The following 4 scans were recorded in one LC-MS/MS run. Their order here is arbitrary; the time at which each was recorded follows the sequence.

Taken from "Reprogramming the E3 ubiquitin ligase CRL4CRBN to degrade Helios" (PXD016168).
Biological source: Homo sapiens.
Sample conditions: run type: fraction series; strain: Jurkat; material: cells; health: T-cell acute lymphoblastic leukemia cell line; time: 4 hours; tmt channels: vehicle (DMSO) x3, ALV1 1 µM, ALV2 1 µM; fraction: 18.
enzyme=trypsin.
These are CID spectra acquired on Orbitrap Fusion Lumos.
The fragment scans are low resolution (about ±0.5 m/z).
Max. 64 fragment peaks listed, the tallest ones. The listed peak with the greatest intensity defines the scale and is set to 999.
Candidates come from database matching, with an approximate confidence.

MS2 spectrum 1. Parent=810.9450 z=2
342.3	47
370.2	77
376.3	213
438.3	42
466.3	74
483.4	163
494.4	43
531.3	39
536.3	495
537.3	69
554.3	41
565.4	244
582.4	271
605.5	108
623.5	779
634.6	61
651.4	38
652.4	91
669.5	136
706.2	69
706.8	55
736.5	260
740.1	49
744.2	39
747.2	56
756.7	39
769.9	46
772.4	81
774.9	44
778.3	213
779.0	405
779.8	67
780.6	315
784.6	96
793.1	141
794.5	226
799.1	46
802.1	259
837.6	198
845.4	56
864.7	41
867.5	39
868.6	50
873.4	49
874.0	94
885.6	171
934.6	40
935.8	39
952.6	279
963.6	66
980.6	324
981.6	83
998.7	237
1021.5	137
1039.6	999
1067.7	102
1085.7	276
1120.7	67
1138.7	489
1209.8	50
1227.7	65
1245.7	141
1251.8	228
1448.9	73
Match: AANILVSDTLSC(cam)K(tmt)
How sure: confident
Ion assignments:
a4: 342.3
b4: 370.2
y1: 376.3
b5-NH3: 466.3
b5: 483.4
y2: 536.3
y2 iso1: 537.3
b6-NH3: 565.4
b6: 582.4
y3: 623.5
b7-H2O: 651.4
b7-NH3: 652.4
b7: 669.5
y4: 736.5
y11++: 740.1
b8: 784.6
precursor-H2O++: 802.1
y5: 837.6
b9-H2O: 867.5
b9-NH3: 868.6
b9: 885.6
y6-H2O: 934.6
y6: 952.6
b10-H2O: 980.6
b10: 998.7
y7-H2O: 1021.5
y7: 1039.6
b11-H2O: 1067.7
b11: 1085.7
y8-H2O: 1120.7
y8: 1138.7
b12-H2O: 1227.7
b12: 1245.7
y9: 1251.8
Elution time: 90.4 minutes

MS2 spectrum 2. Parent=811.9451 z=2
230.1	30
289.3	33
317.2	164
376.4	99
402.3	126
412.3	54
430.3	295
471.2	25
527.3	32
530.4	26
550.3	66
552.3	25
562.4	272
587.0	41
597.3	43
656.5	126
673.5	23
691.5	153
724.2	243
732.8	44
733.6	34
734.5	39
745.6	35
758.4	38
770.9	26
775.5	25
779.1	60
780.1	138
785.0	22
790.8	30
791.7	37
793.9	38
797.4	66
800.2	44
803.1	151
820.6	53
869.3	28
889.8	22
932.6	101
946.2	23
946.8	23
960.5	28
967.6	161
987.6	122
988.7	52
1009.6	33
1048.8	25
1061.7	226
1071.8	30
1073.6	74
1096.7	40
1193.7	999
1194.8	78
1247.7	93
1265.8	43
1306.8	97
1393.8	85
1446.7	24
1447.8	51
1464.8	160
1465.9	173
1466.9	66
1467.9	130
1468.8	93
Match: (tmt)-SLPEFEEWK(tmt)
How sure: confident
Ion assignments:
a1: 289.3
b1: 317.2
y1: 376.4
a2: 402.3
b2-H2O: 412.3
b2: 430.3
b3: 527.3
y2: 562.4
y7++: 597.3
b4: 656.5
y3-H2O: 673.5
y3: 691.5
a5: 775.5
precursor-H2O++: 803.1
y4: 820.6
b6: 932.6
y5: 967.6
b7: 1061.7
y6: 1096.7
y7: 1193.7
y7 iso1: 1194.8
b8: 1247.7
y8: 1306.8
Elution time: 150.5 minutes

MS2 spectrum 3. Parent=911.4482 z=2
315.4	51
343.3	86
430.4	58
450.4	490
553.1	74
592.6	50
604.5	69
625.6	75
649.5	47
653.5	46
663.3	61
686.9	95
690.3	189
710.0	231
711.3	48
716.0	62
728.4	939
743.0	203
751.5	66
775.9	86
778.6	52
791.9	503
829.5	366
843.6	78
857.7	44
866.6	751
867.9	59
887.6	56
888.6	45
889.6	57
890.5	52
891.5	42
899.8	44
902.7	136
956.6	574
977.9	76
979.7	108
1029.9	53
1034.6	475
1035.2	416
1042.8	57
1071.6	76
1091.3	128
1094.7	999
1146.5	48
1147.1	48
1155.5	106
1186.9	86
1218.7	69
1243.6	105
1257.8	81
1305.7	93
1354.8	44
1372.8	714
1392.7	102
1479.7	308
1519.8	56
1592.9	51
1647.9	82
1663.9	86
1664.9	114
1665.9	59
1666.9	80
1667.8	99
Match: (tmt)-LSSSFDLDYDFQR
How sure: confident
Ion assignments:
a1: 315.4
b1: 343.3
b2: 430.4
y3: 450.4
b4: 604.5
y10++: 653.5
y5: 728.4
b5: 751.5
y6: 843.6
b6: 866.6
precursor-H2O++: 902.7
y7: 956.6
b7: 979.7
y8: 1071.6
b8: 1094.7
y9: 1218.7
b9: 1257.8
y10: 1305.7
b10-H2O: 1354.8
b10: 1372.8
y11: 1392.7
y12: 1479.7
b11: 1519.8
b12: 1647.9
Elution time: 154.6 minutes

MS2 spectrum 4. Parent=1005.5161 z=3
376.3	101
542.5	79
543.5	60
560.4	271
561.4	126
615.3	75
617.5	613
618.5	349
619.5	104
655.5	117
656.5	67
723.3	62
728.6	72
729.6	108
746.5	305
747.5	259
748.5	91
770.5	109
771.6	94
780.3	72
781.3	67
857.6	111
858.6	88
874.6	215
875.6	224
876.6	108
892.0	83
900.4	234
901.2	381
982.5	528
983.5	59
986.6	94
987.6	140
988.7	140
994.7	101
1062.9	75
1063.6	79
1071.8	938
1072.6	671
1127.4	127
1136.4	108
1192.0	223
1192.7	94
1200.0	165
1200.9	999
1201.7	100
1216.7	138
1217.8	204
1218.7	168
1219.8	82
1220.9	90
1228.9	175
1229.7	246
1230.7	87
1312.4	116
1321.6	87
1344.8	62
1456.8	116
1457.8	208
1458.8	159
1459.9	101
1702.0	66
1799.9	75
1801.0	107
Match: (tmt)-QALLDSEGNADIDQVDNLQEGPSK(tmt)
How sure: confident
Ion assignments:
y1: 376.3
y3: 560.4
y3 iso1: 561.4
y4: 617.5
b4: 655.5
b4 iso1: 656.5
y5-H2O: 728.6
y5: 746.5
b5: 770.5
y12++: 780.3
b6: 857.6
y6: 874.6
b15++: 900.4
b7 or y16++: 986.6
y7: 987.6
b20++: 1200.0
y9: 1216.7
b12: 1456.8
Elution time: 127.6 minutes